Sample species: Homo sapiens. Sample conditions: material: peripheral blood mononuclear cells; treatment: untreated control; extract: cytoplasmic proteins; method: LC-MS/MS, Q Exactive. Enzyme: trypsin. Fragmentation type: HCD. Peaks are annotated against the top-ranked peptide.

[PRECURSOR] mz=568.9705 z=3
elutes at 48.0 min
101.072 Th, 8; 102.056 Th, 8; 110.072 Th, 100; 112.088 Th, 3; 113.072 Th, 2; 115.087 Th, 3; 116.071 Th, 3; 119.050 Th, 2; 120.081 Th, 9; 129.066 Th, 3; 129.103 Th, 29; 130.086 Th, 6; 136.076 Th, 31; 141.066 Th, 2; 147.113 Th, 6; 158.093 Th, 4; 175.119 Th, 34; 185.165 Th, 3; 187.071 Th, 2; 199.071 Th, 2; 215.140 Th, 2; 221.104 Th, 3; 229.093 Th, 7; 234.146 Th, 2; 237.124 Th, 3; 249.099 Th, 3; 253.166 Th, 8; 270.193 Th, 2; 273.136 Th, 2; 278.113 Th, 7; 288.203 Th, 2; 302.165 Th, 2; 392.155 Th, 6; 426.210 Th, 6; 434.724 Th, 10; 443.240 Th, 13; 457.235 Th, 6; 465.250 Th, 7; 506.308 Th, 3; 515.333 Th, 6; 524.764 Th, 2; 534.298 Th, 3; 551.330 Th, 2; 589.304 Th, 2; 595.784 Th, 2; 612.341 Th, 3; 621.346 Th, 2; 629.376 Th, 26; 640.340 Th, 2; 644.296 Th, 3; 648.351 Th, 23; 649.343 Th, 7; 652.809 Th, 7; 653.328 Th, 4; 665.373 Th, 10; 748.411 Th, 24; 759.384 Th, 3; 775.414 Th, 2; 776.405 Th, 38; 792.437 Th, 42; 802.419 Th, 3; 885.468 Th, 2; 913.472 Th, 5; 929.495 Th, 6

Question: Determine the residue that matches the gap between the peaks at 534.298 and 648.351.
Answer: The spacing comes out at 114.053. That corresponds to asparagine (N), residue mass 114.043.

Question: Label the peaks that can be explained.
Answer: 175.12 -> y1, 288.20 -> y2, 515.33 -> y4, 629.38 -> y5, 792.44 -> y6, 929.50 -> y7, 465.25 -> y7²⁺, 270.19 -> b2, 534.30 -> b4, 648.35 -> b5, 776.41 -> b6, 913.47 -> b7, 457.24 -> b7²⁺, 595.78 -> b9²⁺, 652.81 -> b10²⁺, 158.09 -> y1-NH3, 612.34 -> y5-NH3, 775.41 -> y6-NH3, 253.17 -> b2-NH3, 759.38 -> b6-NH3, 644.30 -> b10-NH3²⁺, 506.31 -> a4, 748.41 -> a6, 885.47 -> a7, 229.09 -> NN internal, 278.11 -> YN internal, 392.16 -> YNN internal, 101.07 -> immonium Q, 110.07 -> immonium H, 112.09 -> immonium R-NH3, 136.08 -> immonium Y

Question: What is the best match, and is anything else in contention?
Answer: IRTYNQHYNNLLR
How sure: 99%
Other possibilities: -

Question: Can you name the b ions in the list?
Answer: b2, b4, b5, b6, b7, b9 and b10.

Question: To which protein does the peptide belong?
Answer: Stimulator of interferon genes protein (STING1, Q86WV6), residues 179 to 191.